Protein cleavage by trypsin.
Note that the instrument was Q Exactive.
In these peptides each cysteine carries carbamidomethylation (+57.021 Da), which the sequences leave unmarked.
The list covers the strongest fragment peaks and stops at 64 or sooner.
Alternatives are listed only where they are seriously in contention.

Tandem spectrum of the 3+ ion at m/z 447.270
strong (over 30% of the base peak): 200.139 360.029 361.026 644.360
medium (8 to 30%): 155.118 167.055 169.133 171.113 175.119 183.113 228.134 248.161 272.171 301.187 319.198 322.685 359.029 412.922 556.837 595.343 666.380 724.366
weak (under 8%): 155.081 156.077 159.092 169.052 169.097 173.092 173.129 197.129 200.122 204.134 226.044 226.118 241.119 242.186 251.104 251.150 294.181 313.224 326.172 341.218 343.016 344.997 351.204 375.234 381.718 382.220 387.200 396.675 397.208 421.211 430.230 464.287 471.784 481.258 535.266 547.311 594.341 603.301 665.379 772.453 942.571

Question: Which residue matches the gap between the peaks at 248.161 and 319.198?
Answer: For a gap of 71.037, the match is alanine (A), with residue mass 71.037.

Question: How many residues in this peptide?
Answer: Peptide length = 13 residues.

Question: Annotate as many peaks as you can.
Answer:
  200.139 a2
  228.134 b2
  248.161 y2
  301.187 y3-H2O
  319.198 y3
  322.685 y6^2
  326.172 internal PVE
  341.218 internal IGLG
  397.208 internal PVEA
  430.230 y4-H2O
  471.784 y9^2
  547.311 y5
  556.837 y11^2
  644.360 y6
  772.453 y7
  942.571 y9

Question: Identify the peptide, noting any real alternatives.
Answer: NIGLGLKPVEATK
P(correct): 99%

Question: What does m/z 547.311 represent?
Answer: m/z 547.311 corresponds to y5, i.e. the last 5 residues (VEATK), charge 1+.

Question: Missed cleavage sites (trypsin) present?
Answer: Missed cleavages: none.